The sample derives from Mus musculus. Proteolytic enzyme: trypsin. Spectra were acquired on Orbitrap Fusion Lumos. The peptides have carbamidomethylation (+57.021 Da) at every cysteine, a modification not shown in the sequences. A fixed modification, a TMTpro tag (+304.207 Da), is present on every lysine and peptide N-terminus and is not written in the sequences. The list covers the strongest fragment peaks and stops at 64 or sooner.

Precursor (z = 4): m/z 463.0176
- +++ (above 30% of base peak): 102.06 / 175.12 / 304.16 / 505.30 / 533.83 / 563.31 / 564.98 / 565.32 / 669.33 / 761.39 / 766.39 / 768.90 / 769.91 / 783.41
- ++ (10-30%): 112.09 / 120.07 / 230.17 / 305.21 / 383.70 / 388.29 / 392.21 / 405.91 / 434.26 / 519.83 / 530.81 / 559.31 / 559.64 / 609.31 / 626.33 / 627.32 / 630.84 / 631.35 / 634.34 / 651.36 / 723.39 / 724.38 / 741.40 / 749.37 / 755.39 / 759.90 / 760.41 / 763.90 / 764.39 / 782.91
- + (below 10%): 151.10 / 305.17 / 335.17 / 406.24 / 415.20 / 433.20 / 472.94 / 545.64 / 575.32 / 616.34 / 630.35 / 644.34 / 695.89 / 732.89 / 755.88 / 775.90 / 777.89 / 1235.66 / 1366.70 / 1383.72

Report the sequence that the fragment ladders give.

The 4+ precursor at m/z 463.0176 corresponds to a neutral mass of 1848.041 Da.

y-ion series, C-terminus onward, starting at 19.018 (water plus a proton):
y1 175.12: +156.10 = R
y2 304.16: +129.04 = E
y3 433.20: +129.04 = E
y ion 783.41: +350.21 = an unresolved gap
Last y ion to whole peptide (MH+): 1065.64 = an unresolved gap

From the N-terminus, the b series, with one proton (1.007) as its origin:
b1 434.26: +433.25 = E with the terminal +304.21
b2 505.30: +71.04 = A
b3 634.34: +129.04 = E

b 634.34 plus y 783.41 differs from the neutral mass plus two protons by 432.31 = K(+304.21)

From these steps alone: EAEK[350.21 Da]EER.

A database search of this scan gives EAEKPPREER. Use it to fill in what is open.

The gap of 350.21 is PPR, calculated 350.207.
Peptide mass: 1848.035 Da (calculated).

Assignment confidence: very high
Fragment ions: 102.06 is immonium E, 112.09 is immonium R-NH3, 175.12 is y1, 304.16 is y2, 305.21 is tag ion, 335.17 is y5-NH3++, 383.70 is y6-NH3++, 392.21 is y6++, 405.91 is y7+++, 415.20 is y3-H2O, 433.20 is y3, 434.26 is b1, 505.30 is b2, 533.83 is b4++, 609.31 is internal-PPREE, 634.34 is b3, 669.33 is y5-NH3, 766.39 is y6-NH3, 783.41 is y6